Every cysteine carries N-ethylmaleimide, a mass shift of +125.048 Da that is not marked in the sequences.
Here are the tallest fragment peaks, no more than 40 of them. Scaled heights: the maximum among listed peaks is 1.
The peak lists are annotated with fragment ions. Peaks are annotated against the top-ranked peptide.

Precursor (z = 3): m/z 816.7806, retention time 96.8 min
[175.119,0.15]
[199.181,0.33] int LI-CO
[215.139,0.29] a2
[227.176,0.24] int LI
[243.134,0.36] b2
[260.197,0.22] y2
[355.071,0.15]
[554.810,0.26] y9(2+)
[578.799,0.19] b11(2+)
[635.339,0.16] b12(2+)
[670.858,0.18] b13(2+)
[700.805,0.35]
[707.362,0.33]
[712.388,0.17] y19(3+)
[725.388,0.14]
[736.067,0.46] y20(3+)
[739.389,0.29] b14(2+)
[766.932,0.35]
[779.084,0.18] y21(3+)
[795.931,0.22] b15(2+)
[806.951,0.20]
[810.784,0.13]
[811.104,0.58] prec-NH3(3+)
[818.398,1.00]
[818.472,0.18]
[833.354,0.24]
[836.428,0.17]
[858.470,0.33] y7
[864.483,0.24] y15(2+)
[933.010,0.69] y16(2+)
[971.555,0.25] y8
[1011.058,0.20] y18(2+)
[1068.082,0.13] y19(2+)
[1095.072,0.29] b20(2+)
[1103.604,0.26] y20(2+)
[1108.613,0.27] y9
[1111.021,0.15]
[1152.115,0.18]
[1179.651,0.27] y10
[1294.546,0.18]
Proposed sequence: LEANGVHAVQHLAHLINNQELK
Estimated confidence: almost certain
Calculated monoisotopic mass: 2447.3033 Da
Mass error: +6.8 ppm
Protein: Mini-chromosome maintenance complex-binding protein (CG3430, Q9VM60)
Protein's organism: Drosophila melanogaster
Observed mass: 2447.320 Da

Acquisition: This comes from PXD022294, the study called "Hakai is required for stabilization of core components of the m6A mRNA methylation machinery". Sampled organism(s): Drosophila melanogaster. Sample conditions: strain: S2R+; material: cells; silac mix: Hakai knockdown (heavy) vs lacZ control knockdown (light), forward. Digestion of the proteins employed trypsin. Instrument = Q Exactive Plus; fragmentation = HCD.